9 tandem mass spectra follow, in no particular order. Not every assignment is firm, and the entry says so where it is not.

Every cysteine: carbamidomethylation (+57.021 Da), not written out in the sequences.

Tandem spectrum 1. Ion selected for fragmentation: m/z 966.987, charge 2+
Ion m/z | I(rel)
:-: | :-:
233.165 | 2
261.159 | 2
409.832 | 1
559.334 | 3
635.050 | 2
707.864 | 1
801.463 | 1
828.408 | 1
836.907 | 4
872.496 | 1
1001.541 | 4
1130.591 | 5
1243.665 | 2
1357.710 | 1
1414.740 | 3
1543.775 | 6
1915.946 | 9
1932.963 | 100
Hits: {"FLEEGNLEEAEIQKQR": 0.99}
Interpreted peaks:
mz,ion
233.165,a2
261.159,b2
559.334,y4
707.864,y12^2
801.463,y6
828.408,y14-NH3^2
836.907,y14^2
872.496,y7
1001.541,y8
1130.591,y9
1243.665,y10
1357.710,y11
1414.740,y12
1543.775,y13
1932.963,prec

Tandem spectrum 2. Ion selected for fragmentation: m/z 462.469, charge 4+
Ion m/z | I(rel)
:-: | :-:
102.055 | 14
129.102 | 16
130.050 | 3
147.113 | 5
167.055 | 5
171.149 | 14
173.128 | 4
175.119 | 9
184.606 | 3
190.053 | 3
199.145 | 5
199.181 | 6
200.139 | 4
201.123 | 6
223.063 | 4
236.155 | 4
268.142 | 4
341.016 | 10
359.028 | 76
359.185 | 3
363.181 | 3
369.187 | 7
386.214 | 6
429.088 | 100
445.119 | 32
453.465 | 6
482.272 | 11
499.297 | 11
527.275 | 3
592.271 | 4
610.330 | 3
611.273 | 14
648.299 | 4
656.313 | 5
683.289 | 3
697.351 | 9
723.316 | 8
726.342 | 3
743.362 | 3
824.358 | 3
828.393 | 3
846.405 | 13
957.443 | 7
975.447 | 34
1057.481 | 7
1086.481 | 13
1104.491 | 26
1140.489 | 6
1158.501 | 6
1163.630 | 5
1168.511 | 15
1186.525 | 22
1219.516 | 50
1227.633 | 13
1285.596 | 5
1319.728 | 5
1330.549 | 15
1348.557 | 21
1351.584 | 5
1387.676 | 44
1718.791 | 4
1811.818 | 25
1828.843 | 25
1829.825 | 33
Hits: {"QRTLEDEEEQERER": 0.99}
Interpreted peaks:
mz,ion
102.055,immonium E
175.119,y1
184.606,b3-H2O^2
268.142,b2-NH3
359.185,y5^2
363.181,b6-H2O^2
369.187,b3-NH3
386.214,b3
482.272,b4-NH3
499.297,b4
610.330,b5-H2O
726.342,b6-NH3
743.362,b6
828.393,y6-H2O
846.405,y6
957.443,y7-H2O
975.447,y7
1086.481,y8-H2O
1104.491,y8
1219.516,y9
1330.549,y10-H2O
1348.557,y10
1718.791,y13

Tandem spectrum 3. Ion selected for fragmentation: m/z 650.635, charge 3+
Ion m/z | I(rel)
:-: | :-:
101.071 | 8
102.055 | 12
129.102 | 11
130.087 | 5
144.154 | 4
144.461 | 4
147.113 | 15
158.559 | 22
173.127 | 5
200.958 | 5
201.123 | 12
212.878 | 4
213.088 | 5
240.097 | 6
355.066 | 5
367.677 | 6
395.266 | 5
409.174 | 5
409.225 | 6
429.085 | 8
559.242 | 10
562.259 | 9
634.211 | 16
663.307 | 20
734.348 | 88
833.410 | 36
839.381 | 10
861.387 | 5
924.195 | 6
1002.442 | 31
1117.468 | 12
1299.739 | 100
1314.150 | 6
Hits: {"WKSDEVDEQVACQEVK": 0.90}
Interpreted peaks:
mz,ion
101.071,immonium Q
102.055,immonium E
129.102,y1-H2O
130.087,y1-NH3
147.113,y1
367.677,y6^2
559.242,b9^2
663.307,y5
734.348,y6
833.410,y7
1117.468,b9

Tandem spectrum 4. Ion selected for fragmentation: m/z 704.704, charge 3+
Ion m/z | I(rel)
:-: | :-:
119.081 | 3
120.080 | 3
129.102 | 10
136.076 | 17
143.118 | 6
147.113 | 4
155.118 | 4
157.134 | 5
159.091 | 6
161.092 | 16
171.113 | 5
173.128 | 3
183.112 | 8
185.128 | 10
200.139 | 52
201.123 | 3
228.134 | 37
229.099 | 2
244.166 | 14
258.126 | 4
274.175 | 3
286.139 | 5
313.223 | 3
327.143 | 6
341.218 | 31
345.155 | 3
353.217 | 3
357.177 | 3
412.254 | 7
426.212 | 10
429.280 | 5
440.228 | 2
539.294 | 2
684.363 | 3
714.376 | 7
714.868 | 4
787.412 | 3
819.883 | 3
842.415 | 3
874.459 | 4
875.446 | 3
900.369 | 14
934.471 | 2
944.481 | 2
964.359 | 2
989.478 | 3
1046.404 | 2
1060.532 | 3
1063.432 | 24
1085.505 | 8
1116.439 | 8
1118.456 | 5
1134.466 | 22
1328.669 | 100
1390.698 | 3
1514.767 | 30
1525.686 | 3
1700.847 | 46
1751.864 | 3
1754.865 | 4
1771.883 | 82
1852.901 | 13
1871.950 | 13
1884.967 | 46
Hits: {"NLIAWSVPLESKDDDGKPK": 0.99}
Interpreted peaks:
mz,ion
129.102,y1-H2O
147.113,y1
157.134,IA-CO internal
159.091,immonium W
185.128,IA internal
200.139,a2
228.134,b2
244.166,y2
258.126,AW internal
313.223,a3
327.143,AWS-H2O internal
341.218,b3
345.155,AWS internal
412.254,b4
429.280,y4
714.376,y13^2
842.415,b15^2
934.471,y17-NH3^2
1328.669,y12
1514.767,y14
1700.847,y15
1754.865,y16-NH3
1771.883,y16
1884.967,y17

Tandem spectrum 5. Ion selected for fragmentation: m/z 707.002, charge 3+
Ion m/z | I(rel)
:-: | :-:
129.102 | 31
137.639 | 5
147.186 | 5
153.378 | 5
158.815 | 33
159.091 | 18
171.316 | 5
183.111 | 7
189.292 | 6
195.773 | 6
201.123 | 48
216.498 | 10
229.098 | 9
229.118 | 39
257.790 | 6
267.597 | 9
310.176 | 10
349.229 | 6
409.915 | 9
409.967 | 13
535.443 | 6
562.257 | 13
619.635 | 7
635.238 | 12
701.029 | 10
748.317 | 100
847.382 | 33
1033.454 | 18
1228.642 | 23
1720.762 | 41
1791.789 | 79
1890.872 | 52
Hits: {"EVVADESDKIWVGEEGSGGR": 0.90}
Interpreted peaks:
mz,ion
159.091,immonium W
201.123,a2
229.118,b2
310.176,b3-H2O
562.257,y6
748.317,y8
847.382,y9
1033.454,y10
1720.762,y16
1791.789,y17
1890.872,y18

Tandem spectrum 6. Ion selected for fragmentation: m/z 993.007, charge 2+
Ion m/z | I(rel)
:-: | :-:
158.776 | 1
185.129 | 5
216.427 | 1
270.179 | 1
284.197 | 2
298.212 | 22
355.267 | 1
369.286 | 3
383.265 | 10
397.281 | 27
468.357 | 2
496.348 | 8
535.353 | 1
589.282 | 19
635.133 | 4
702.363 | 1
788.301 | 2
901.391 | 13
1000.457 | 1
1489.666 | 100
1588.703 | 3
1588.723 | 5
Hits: {"IAVLASICVTQAFM(ox)MWK": 0.30, "IAVLASICVTQAFMM(ox)WK": 0.30}
The site of the modification is ambiguous.
Interpreted peaks, assuming the first:
mz,ion
185.129,b2
284.197,b3
369.286,a4
397.281,b4
1588.723,y13

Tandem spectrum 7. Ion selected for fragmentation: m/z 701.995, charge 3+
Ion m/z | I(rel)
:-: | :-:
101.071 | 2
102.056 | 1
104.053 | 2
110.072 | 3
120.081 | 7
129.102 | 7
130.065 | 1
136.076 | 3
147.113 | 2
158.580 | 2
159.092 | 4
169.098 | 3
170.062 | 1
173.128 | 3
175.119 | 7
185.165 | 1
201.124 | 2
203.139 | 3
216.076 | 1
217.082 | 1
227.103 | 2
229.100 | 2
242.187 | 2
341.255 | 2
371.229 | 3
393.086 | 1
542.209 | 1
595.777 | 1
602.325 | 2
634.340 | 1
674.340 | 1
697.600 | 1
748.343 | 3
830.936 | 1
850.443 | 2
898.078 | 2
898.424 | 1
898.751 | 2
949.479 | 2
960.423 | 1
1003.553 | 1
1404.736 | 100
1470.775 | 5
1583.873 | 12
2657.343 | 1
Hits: {"TDKSSASAPDVDDPEAFPALA": 0.90}
Interpreted peaks:
mz,ion
102.056,immonium E
120.081,immonium F
203.139,y2
217.082,b2
371.229,y4
748.343,b8
960.423,b10

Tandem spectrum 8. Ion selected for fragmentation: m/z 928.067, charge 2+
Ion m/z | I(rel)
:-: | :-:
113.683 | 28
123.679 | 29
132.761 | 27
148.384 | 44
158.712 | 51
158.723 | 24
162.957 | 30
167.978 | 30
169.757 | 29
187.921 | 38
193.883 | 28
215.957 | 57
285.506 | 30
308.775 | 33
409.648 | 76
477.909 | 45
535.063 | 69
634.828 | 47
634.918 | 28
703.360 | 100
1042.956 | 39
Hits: {"VLSVLIKKLGTALQDEK": 0.60}
Interpreted peaks:
mz,ion
703.360,y6

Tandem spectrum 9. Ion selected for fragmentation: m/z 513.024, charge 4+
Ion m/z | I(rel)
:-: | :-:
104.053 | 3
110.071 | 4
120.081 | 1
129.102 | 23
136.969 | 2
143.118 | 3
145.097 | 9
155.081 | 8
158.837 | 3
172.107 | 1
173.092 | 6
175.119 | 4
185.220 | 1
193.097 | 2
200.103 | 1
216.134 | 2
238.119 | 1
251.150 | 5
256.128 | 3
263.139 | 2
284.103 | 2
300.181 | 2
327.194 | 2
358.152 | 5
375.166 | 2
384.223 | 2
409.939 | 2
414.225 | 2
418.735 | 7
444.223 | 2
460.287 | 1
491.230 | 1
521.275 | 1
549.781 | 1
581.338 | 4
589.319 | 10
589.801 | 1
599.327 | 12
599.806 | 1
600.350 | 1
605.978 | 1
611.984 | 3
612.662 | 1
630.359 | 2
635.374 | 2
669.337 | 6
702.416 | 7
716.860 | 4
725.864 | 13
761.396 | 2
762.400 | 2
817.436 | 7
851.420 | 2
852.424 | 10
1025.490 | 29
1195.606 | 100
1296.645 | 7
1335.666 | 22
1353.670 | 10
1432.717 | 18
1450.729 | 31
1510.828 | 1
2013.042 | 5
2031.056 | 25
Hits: {"SKKPGTPGTPGSHDLETALR": 0.98}
Interpreted peaks:
mz,ion
110.071,immonium H
145.097,TA-CO internal
155.081,PG internal
173.092,TA internal
175.119,y1
216.134,b2
238.119,PGT-H2O internal
256.128,PGT internal
300.181,b6^2
384.223,KPGT internal
418.735,b9-H2O^2
460.287,y4
521.275,y9^2
549.781,y10^2
581.338,b6-H2O
589.319,y5
589.801,y11-NH3^2
611.984,y18^3
702.416,y6
716.860,y14-H2O^2
725.864,y14^2
817.436,y7
1195.606,y11
1296.645,y12
1335.666,y13-H2O
1353.670,y13
1432.717,y14-H2O
1450.729,y14

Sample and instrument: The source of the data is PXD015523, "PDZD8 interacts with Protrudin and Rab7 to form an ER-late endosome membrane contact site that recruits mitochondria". Organism: Homo sapiens. Protease: trypsin. Instrument for these spectra: Q Exactive Plus. Charge deconvolution was applied to those fragments whose charge was readable.